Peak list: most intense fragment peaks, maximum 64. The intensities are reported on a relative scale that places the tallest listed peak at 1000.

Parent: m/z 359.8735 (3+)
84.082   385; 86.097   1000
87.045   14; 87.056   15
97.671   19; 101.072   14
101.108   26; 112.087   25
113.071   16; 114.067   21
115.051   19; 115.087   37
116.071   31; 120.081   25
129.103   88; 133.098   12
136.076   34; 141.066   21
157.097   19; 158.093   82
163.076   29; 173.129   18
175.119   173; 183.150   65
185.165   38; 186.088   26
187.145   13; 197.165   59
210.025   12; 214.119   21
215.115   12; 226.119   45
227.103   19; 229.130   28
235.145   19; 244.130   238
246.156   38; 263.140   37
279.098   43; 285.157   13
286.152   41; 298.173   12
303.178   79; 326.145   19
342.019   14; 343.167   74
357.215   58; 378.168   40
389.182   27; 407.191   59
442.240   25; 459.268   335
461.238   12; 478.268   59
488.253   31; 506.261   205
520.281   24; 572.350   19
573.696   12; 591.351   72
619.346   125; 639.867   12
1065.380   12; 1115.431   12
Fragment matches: 84.082 imm(K-NH3), 86.097 imm(L/I), 87.056 int. GG-CO, 101.108 a1, 112.087 imm(R-NH3), 115.051 int. GG, 129.103 int. VG-CO, 136.076 imm(Y), 157.097 int. VG, 158.093 y1-NH3, 175.119 y1, 186.088 int. GGA, 214.119 int. VGG, 226.119 b2-H2O, 227.103 b2-NH3, 229.130 y2-NH3, 235.145 int. YV-CO, 244.130 b2, 246.156 y2, 263.140 int. YV, 279.098 int. DY, 285.157 int. VGGA, 286.152 y3-NH3, 303.178 y3, 378.168 int. DYV, 389.182 b3-H2O, 407.191 b3, 442.240 y5-NH3, 459.268 y5, 478.268 a4, 488.253 b4-H2O, 506.261 b4, 572.350 y6, 591.351 a5, 619.346 b5
Assignment: KDYVIVGGAR
Confidence: 99%
Modifications: none; Chemical formula: C48H80N14O14; Monoisotopic mass: 1076.5978 Da; Explained intensity: 83%; Backbone bonds with an ion: 7 of 9; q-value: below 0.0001; Taxon: Leishmania tarentolae; Residues whose order the peaks leave open: K1-D2, V6-G7

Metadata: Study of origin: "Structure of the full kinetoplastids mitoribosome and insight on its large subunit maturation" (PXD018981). Organisms in this study: Leishmania tarentolae and Trypanosoma cruzi cruzi. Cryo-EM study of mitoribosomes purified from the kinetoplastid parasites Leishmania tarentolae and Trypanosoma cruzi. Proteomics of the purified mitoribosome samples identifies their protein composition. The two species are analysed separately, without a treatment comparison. Digestion protease: trypsin. Instrument of acquisition: Q Exactive.